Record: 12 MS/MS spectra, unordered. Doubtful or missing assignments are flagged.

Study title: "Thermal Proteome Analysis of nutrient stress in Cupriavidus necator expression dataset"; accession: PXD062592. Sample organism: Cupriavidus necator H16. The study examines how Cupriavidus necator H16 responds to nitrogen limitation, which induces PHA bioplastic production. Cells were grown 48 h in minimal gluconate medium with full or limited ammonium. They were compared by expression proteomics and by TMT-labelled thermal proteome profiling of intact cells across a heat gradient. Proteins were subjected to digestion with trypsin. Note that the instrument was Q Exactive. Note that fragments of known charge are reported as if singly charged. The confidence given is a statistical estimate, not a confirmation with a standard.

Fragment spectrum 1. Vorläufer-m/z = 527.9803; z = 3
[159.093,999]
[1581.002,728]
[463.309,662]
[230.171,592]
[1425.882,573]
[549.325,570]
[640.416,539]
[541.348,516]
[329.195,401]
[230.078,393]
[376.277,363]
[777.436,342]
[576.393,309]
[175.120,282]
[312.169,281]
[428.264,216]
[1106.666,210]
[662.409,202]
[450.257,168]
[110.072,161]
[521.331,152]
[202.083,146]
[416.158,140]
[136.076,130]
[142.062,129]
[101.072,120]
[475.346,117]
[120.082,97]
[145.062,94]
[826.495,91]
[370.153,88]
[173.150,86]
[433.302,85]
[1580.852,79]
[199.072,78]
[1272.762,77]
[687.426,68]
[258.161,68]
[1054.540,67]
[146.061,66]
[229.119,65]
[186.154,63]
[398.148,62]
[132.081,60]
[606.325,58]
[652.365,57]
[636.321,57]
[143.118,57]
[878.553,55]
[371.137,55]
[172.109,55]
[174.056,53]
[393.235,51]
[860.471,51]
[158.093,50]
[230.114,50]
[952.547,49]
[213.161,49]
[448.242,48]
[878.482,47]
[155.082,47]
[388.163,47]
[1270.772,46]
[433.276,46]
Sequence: (+229.16)-YGVIDTQLSK(+229.16) 99%
Precursor error: +0.7 ppm | Backbone bonds with an ion: 9 of 9 | Source protein: Glutathione S-transferase (H16_A1090, Q0KCP0) | Protein's organism: Cupriavidus necator
Interpreted peaks:
463.31	y2
230.17	intact tag
549.33	b3
376.28	y1
777.44	b5
576.39	y3
662.41	b4
450.26	b2
521.33	a3
136.08	imm. Y
101.07	imm. Q
687.43	y4-NH3
393.24	b1
860.47	b6-H2O
878.48	b6

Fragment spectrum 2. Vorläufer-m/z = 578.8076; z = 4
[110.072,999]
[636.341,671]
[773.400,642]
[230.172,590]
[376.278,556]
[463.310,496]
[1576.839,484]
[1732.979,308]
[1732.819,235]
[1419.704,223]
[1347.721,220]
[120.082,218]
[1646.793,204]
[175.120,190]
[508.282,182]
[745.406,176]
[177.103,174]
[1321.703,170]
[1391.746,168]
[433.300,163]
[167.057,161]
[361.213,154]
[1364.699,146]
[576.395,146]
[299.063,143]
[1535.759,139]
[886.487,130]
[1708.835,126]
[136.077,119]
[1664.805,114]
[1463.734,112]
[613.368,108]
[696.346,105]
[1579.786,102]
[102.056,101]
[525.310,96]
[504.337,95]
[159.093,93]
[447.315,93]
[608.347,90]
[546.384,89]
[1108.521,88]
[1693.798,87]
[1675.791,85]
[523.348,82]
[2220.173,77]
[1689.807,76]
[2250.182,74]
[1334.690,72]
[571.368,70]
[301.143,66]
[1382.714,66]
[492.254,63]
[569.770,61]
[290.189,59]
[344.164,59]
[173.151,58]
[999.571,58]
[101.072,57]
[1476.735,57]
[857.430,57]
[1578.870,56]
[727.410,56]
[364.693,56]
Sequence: (+229.16)-MFQHILLPTDGSELSK(+229.16) with a calcium ion in place of two protons (+37.947 Da); the site is not settled 90%
Source protein: Universal stress protein (H16_A2220, Q0K9K4) | Protein's organism: Cupriavidus necator
Interpreted peaks:
110.07	imm. H
636.34	b3
773.40	b4
230.17	intact tag
376.28	y1
463.31	y2
120.08	imm. F
508.28	b2
745.41	a4
361.21	b1
576.40	y3
886.49	b5
1463.73	b10
102.06	imm. E
608.35	a3
999.57	b6
101.07	imm. Q

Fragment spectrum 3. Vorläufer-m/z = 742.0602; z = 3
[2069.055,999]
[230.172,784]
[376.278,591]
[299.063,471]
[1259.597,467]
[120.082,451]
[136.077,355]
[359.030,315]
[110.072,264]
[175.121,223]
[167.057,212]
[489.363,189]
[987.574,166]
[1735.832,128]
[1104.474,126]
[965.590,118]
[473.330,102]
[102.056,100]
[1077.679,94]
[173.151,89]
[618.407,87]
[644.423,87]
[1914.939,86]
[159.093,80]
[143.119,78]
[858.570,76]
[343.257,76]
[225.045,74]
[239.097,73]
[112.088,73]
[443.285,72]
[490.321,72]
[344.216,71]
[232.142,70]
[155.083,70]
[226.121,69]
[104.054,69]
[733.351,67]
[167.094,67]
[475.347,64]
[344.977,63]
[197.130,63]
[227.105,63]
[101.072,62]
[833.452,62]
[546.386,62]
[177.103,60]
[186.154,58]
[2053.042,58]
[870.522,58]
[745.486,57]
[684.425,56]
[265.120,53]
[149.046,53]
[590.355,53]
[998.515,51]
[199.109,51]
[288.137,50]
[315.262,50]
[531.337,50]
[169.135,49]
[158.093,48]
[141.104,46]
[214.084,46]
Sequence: (+229.16)-GGVFSNSMIDAYIELK(+229.16), carrying a sodium ion in place of a proton (+21.982 Da) at an undetermined site 40%
Interpreted peaks:
230.17	intact tag
376.28	y1
1259.60	b10
120.08	imm. F
136.08	imm. Y
489.36	y2
1735.83	b14
965.59	y6
102.06	imm. E
618.41	y3
443.29	b3
344.22	b2
104.05	imm. M
590.36	b4

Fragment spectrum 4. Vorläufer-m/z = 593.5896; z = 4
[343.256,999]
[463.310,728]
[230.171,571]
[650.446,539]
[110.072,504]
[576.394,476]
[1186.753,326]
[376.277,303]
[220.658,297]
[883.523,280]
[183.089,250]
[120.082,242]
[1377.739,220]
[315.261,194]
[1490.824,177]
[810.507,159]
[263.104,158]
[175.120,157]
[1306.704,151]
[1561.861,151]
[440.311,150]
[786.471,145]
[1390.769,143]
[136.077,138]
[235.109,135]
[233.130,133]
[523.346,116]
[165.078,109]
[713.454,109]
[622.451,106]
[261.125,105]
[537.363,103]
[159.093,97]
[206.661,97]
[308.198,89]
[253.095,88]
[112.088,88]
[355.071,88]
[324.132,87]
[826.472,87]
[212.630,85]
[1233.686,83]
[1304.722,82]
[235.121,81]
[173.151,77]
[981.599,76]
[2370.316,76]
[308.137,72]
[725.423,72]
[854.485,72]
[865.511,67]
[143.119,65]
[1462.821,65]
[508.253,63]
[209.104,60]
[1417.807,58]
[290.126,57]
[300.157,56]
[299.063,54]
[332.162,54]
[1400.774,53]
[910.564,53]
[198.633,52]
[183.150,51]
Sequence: (+229.16)-LPPLPYAHDAWAPHISK(+229.16) 75%
Interpreted peaks:
343.26	b1
463.31	y2
230.17	intact tag
650.45	b4
110.07	imm. H
576.39	y3
376.28	y1
315.26	a1
810.51	y5
440.31	b2
136.08	imm. Y
235.11	YA internal
233.13	PY-CO internal
713.45	y4
622.45	a4
261.13	PY internal
537.36	b3
159.09	imm. W
308.20	PPL internal
253.10	HD internal
324.13	AHD internal
1233.69	b9
1304.72	b10
235.12	PH internal
981.60	b7
209.10	AH internal
332.16	PYA internal
910.56	b6

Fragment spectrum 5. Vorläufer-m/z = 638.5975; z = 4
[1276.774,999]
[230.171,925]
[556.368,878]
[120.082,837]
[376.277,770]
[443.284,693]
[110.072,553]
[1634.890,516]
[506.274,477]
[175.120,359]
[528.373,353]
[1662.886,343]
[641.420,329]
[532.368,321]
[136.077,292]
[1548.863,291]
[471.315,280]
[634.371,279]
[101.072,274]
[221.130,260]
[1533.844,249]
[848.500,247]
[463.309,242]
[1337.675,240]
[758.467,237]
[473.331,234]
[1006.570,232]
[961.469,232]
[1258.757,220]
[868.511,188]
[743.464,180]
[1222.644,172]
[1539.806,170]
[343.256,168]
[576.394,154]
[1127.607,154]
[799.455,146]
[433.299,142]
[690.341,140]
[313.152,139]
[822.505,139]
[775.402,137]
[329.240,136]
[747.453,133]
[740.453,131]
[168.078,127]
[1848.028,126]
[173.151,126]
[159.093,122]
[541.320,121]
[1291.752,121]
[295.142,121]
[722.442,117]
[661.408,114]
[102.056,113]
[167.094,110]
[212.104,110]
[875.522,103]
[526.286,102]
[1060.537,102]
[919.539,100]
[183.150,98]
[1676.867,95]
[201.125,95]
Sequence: (+229.16)-LQLGFSHDVIH(+57.02)EMPEGVK(+229.16) 70%
Interpreted peaks:
230.17	intact tag
120.08	imm. F
376.28	y1
110.07	imm. H
1634.89	a12
1662.89	b12
641.42	b4
532.37	y3
471.32	b2
101.07	imm. Q
1533.84	b11
758.47	y5
1539.81	y11
343.26	b1
1127.61	b8
740.45	y5-H2O
661.41	y4
102.06	imm. E
875.52	b6
1676.87	y12

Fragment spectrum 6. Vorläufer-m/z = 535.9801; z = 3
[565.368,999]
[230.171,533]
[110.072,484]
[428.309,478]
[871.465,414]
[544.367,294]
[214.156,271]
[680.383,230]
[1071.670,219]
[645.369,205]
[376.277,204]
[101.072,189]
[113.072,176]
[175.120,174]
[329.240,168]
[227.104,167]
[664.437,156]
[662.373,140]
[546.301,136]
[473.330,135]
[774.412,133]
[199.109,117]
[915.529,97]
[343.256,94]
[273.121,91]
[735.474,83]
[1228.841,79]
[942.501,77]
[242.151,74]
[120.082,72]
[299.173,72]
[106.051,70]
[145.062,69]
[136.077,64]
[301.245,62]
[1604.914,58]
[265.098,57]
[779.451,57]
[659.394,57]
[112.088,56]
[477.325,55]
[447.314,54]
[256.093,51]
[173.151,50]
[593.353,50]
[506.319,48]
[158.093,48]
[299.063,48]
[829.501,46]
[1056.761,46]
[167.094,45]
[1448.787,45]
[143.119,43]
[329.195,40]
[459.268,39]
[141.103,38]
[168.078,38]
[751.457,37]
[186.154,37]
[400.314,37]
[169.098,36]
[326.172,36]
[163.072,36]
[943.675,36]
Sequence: (+229.16)-VVHVAPEVSGQVR 99%
Precursor error: -1.0 ppm | Backbone bonds with an ion: 10 of 12
Interpreted peaks:
565.37	b3
230.17	intact tag
110.07	imm. H
428.31	b2
871.47	y8
645.37	y6
101.07	imm. Q
175.12	y1
329.24	b1
227.10	PE internal
664.44	b4
546.30	y5
774.41	y7
199.11	PE-CO internal
273.12	SGQ internal
735.47	b5
942.50	y9
145.06	SG internal
301.25	a1
112.09	imm. R-NH3
158.09	y1-NH3
459.27	y4
141.10	AP-CO internal
400.31	a2
169.10	AP internal
326.17	PEV internal

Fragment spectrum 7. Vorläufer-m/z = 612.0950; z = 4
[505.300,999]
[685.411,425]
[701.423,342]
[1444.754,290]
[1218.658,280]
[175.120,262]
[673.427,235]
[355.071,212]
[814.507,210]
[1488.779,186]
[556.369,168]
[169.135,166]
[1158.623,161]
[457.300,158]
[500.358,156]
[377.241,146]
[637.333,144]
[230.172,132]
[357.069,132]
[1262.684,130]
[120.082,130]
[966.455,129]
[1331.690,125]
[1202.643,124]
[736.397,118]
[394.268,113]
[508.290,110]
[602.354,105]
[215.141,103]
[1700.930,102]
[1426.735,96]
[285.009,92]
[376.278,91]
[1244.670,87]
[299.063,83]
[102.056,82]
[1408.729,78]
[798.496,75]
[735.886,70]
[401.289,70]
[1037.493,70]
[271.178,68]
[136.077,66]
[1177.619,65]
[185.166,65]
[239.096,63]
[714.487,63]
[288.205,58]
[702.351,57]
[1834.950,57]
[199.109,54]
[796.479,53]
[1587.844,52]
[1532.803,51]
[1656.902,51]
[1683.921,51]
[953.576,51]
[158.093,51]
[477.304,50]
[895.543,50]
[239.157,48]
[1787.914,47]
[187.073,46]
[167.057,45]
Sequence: (+229.16)-FQPVLVPEPTVEQTIVILR, carrying a calcium ion in place of two protons (+37.947 Da) at an undetermined site 90%
Source protein: ATP-dependent Clp protease ATP-binding subunit (clpC2, Q0K1F3) | Protein's organism: Cupriavidus necator
Interpreted peaks:
505.30	b2
701.42	b4
175.12	y1
673.43	a4
814.51	b5
500.36	y4
377.24	b1
230.17	intact tag
120.08	imm. F
602.35	b3
102.06	imm. E
401.29	y3
271.18	y2-NH3
1177.62	b8
714.49	y6
288.21	y2
1532.80	y13
953.58	y8-H2O
158.09	y1-NH3
477.30	a2

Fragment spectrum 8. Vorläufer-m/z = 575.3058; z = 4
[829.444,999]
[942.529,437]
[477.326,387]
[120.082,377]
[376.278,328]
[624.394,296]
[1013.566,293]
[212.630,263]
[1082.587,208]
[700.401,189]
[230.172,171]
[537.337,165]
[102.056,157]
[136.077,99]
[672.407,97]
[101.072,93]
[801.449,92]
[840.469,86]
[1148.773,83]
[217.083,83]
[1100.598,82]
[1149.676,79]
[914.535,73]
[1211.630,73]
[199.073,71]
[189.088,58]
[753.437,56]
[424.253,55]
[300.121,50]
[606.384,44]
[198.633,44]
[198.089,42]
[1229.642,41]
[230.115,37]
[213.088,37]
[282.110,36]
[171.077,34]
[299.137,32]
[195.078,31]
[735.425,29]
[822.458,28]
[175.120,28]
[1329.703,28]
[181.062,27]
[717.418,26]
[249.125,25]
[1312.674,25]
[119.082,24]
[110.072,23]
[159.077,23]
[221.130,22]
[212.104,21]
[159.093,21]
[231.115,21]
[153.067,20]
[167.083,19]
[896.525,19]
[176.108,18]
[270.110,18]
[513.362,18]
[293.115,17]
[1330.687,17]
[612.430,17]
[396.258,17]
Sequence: (+229.16)-H(+57.02)LYEIASETQSEFTK(+229.16) 90%
Precursor error: -0.2 ppm | Backbone bonds with an ion: 14 of 14 | Source protein: Phasin (phaP1, Q0KBV4) | Protein's organism: Cupriavidus necator
Interpreted peaks:
829.44	b4
942.53	b5
477.33	y2
120.08	imm. F
376.28	y1
624.39	y3
1013.57	b6
212.63	b1++
1082.59	b7-H2O
700.40	b3
230.17	intact tag
537.34	b2
102.06	imm. E
136.08	imm. Y
672.41	a3
101.07	imm. Q
801.45	a4
840.47	y5
217.08	SE internal
1100.60	b7
914.54	a5
1211.63	b8-H2O
199.07	SE-H2O internal
189.09	SE-CO internal
753.44	y4
424.25	b1
606.38	y3-H2O
1229.64	b8
230.12	TQ internal
735.43	y4-H2O
822.46	y5-H2O
249.13	FT internal
1312.67	b9-H2O
110.07	imm. H
159.08	AS internal
221.13	FT-CO internal
212.10	TQ-H2O internal
231.12	FT-H2O internal
293.12	YE internal
1330.69	b9
396.26	a1

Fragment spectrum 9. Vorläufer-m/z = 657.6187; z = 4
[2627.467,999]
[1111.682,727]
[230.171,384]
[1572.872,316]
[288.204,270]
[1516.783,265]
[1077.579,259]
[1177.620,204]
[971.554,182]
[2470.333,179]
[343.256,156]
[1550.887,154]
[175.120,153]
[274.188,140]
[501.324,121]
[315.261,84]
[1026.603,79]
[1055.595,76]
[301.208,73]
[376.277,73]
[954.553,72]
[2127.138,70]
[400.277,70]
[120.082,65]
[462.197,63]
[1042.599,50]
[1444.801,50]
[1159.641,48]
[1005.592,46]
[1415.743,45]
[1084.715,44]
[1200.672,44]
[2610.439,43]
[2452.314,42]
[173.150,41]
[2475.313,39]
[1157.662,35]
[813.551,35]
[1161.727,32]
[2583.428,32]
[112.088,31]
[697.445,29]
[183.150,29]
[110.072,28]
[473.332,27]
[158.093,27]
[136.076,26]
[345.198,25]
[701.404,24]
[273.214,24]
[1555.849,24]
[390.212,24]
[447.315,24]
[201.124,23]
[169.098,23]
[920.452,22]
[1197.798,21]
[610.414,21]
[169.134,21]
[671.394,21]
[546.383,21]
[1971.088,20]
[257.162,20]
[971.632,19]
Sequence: (+229.16)-AVTPVTAADPLNDPNSPLAK(+229.16)R + a sodium ion in place of a proton (+21.982 Da) (site open) 40%
Interpreted peaks:
2627.47	precursor
1111.68	y8
230.17	intact tag
1516.78	b13
1077.58	b9
1550.89	y12
175.12	y1
501.32	b3
301.21	b1
2127.14	y18
400.28	b2
462.20	D(+21.98)PLN internal
813.55	y5
112.09	imm. R-NH3
697.45	b5
473.33	a3
158.09	y1-NH3
273.21	a1

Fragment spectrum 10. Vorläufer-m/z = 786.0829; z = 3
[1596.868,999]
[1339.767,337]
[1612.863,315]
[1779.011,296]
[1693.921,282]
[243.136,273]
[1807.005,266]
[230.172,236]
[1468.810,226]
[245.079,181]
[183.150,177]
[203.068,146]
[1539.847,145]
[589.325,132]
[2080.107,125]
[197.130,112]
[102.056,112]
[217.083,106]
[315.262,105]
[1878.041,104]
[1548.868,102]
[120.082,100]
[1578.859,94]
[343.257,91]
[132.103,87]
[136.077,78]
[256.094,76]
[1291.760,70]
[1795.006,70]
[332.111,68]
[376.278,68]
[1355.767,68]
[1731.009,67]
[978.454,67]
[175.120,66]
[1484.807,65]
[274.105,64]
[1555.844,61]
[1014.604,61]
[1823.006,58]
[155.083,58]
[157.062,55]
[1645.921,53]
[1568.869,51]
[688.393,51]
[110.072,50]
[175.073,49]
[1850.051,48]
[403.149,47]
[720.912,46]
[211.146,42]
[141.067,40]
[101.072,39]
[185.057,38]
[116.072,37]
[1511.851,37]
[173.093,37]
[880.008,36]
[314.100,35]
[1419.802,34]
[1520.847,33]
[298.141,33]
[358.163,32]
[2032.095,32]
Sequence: (+229.16)-IMDVLGRP(+15.99)IDEAGPIASDEL 55%; else (+229.16)-IMDVLGRPIDEAGP(+15.99)IASDEL 25%
Interpreted peaks under the best match:
1612.86	b13
243.14	y2-H2O
230.17	intact tag
589.33	b3
102.06	imm. E
315.26	a1
343.26	b1
132.10	y1
1795.01	a15
1355.77	b10
1484.81	b11
1555.84	b12
1014.60	b7
1823.01	b15
688.39	b4
358.16	y3-H2O

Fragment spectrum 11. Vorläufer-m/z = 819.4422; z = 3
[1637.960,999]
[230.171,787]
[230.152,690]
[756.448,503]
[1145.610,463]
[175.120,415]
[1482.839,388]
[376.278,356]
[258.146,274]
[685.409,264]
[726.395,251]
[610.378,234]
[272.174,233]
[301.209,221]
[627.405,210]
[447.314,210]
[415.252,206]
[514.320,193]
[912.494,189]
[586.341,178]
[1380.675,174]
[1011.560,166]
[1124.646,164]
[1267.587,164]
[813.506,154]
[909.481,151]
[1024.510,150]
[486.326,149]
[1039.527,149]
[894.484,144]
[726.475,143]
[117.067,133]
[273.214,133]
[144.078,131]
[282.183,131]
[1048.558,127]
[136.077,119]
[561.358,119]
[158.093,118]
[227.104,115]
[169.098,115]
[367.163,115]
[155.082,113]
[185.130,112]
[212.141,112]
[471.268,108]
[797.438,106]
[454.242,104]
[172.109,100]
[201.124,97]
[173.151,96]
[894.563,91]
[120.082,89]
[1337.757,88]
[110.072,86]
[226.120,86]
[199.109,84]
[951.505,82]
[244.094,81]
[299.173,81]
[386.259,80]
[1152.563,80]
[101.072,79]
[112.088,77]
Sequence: (+229.16)-DGALVAPEASAVPPGPPASAPGAAR isolated at M+1 90%
Backbone bonds with an ion: 10 of 24 | Source protein: AsmA family protein (asmA, Q0K7Z2) | Protein's organism: Cupriavidus necator
Interpreted peaks:
230.17	intact tag
756.45	b6
1145.61	y13
175.12	y1
258.15	SAV internal
685.41	b5
586.34	b4
894.48	y10
1048.56	y12
158.09	y1-NH3
471.27	y5
797.44	y9
454.24	y5-NH3
226.12	APG internal
951.51	y11
112.09	imm. R-NH3

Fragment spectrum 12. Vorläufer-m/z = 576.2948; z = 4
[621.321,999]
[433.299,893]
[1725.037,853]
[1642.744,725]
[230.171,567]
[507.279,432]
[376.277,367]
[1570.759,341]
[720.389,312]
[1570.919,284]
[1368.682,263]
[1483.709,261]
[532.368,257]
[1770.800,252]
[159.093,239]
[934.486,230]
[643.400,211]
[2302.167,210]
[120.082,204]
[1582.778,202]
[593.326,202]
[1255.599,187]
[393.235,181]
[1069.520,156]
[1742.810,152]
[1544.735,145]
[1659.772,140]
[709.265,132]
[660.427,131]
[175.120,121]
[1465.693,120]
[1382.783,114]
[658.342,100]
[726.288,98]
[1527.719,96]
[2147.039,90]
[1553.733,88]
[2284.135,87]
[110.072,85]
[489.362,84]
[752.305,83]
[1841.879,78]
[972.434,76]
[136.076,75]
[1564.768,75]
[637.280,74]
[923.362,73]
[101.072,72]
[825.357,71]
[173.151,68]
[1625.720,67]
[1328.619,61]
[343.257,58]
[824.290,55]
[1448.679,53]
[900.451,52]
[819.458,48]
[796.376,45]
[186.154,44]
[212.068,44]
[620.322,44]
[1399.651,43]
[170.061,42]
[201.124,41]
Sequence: none found